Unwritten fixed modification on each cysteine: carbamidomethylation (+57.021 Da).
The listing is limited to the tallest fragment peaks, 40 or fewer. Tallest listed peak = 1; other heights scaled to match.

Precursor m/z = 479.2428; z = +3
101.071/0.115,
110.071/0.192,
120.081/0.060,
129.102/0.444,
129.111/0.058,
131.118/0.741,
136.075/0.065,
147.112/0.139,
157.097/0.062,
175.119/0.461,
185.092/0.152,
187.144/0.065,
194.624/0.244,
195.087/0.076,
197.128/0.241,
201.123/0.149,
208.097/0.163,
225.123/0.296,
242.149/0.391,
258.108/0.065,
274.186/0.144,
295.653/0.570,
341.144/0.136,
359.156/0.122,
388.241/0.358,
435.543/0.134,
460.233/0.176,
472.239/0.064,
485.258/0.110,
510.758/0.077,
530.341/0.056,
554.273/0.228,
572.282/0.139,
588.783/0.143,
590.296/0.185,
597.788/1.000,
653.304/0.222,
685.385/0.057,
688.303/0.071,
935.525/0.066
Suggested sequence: LQSSTTIDSN[Deamidated]GRR
Conf.: 0.99
Formula: C56H98N20O24
Calculated mass: 1434.7063 Da
Mass error: +0.2 ppm
Intensity explained: 56%
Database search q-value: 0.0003
Observed mass: 1434.707 Da
Residues the ladder does not order: L1-Q2, T6-D8, S9-N10, G11-R12
Ion assignments: 175.119 = y1 | 388.241 = y3 | 194.624 = y3²⁺ | 590.296 = y5 | 295.653 = y5²⁺ | 460.233 = y8²⁺ | 510.758 = y9²⁺ | 554.273 = y10²⁺ | 597.788 = y11²⁺ | 242.149 = b2 | 485.258 = y4-H2O | 688.303 = y6-NH3 | 588.783 = y11-H2O²⁺ | 653.304 = y12-NH3²⁺ | 225.123 = b2-NH3 | 101.071 = imm. Q

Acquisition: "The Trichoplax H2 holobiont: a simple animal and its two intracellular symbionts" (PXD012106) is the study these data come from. Taxon: Trichoplax sp. H2. Experimental condition: material: whole animals. The digest was prepared with trypsin. Which instrument and fragmentation? Q Exactive and HCD.